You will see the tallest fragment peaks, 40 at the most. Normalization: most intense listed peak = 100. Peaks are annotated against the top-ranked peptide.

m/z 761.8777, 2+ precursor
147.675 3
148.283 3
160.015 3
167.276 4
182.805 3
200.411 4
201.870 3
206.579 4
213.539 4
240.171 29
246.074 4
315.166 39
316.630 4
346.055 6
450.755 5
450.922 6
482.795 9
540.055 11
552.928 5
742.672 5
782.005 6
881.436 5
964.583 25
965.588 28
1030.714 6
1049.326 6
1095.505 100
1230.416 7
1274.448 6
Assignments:
y10 1095.505
b3 +NSL 315.166
Best candidate: NSLLPFANETSSSR 0.60; else anything else 0.40

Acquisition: Sample: Mus musculus. Experimental condition: material: RNA pull-down eluate from differentiated neuronal cell lysate; extract: desthiobiotinylated RNA affinity purification. The digesting enzyme was trypsin. The instrument in this experiment was Q Exactive HF. Multiply charged fragments may be listed at their singly charged m/z, since the data were charge-deconvoluted.